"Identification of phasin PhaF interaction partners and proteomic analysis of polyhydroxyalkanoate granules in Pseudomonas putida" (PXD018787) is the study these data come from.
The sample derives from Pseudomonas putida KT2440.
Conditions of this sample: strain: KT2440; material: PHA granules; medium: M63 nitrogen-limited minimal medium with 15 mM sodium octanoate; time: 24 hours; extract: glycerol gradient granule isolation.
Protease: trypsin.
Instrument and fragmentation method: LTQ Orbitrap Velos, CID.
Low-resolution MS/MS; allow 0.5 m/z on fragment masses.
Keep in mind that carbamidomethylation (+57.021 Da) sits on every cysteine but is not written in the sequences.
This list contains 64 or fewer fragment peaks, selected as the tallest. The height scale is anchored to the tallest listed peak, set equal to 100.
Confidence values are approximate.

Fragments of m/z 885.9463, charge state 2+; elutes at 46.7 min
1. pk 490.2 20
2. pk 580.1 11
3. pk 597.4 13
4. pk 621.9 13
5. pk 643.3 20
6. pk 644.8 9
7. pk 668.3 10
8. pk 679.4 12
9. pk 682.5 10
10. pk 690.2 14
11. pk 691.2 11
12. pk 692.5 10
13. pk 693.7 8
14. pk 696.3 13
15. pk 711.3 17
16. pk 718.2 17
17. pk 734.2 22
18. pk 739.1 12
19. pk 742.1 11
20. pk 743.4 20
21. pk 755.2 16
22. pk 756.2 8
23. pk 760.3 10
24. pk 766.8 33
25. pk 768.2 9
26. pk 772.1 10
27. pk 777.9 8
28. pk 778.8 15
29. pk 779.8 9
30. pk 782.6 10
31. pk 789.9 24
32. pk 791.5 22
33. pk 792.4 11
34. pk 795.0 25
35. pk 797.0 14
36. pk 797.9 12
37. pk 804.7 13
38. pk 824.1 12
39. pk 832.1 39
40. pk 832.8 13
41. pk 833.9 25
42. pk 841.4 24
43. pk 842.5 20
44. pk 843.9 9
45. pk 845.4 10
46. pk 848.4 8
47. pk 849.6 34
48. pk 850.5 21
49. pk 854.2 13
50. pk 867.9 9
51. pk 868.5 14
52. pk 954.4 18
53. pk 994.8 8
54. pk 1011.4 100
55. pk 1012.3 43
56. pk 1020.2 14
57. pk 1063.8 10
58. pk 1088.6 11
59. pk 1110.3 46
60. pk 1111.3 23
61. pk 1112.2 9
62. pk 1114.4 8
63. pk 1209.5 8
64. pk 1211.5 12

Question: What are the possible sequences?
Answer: TGQQM[+15.9949]VVGYTTVETLK
Posterior probability: 99%

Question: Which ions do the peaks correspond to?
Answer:
1011.4 y9
1110.3 y10
1012.3 y9 13C
1111.3 y10 13C
791.5 y7
490.2 y4
643.3 b6-H2O
954.4 y8
690.2 y6
792.4 y7 13C
742.1 b7-H2O
760.3 b7
1209.5 y11

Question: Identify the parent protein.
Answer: DUF2333 family protein (PP_0564, Q88QD0), residues 81 to 96.

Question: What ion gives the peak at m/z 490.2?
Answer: At m/z 490.2 the ion is y4, which denotes the last 4 residues (ETLK), charge 1+.